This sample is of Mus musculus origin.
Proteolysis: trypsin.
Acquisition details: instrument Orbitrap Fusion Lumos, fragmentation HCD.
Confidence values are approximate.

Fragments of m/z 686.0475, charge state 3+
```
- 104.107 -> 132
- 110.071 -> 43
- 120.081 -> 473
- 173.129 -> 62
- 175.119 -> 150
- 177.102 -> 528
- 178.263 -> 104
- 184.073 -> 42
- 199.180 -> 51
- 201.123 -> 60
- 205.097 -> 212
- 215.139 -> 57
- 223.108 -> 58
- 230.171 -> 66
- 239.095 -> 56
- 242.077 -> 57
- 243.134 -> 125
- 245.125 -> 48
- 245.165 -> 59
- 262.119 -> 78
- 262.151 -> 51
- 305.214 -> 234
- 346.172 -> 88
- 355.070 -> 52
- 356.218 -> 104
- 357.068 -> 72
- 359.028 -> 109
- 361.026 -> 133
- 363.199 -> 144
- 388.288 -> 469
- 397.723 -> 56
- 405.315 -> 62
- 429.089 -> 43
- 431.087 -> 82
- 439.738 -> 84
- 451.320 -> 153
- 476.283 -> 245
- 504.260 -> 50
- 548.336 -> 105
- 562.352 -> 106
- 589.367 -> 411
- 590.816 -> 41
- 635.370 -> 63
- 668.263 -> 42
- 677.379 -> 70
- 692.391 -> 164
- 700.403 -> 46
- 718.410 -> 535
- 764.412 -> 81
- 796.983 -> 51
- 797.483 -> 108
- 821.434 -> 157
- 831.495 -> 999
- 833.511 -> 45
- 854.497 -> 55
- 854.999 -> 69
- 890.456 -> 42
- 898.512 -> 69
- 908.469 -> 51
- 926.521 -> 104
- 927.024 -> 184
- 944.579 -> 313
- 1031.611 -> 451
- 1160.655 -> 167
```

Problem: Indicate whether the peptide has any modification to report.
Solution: Yes. The peptide carries the following: a TMTpro tag on K6.

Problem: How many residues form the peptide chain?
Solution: Length: 16 residues.

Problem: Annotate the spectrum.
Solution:
imm(F): 120.081
internal-SI-CO: 173.129
y1: 175.119
a2: 177.102
internal-SI: 201.123
b2: 205.097
internal-IT: 215.139
internal-LE: 243.134
y2-NH3: 245.125
b3: 262.119
y2: 262.151
tag ion: 305.214
y3-NH3: 346.172
internal-ILE: 356.218
y3: 363.199
b6-H2O²⁺: 439.738
y4: 476.283
b7-H2O²⁺: 504.260
internal-DK[TMTpro]: 548.336
internal-K[TMTpro]E: 562.352
y5: 589.367
internal-SDK[TMTpro]: 635.370
internal-DK[TMTpro]E: 677.379
internal-GSDK[TMTpro]: 692.391
y6-H2O: 700.403
y6: 718.410
internal-SDK[TMTpro]E: 764.412
y11²⁺: 796.983
y7: 831.495
y12²⁺: 854.497
y12²⁺ 13C: 854.999
y14²⁺: 926.521
y14²⁺ 13C: 927.024
y8: 944.579
y9: 1031.611
y10: 1160.655

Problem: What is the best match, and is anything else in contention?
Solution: GFGSDK[TMTpro]ESILELITSR
Chance of being right: 99%

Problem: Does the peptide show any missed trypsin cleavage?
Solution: Yes, 1: after K6.

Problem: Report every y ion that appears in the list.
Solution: y1, y2, y3, y4, y5, y6, y7, y8, y9, y10, y11, y12 and y14.

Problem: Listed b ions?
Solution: b2 and b3.

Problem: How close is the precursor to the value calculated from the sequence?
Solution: The calculated m/z equals 686.0464; accordingly, the error equals +1.6 ppm.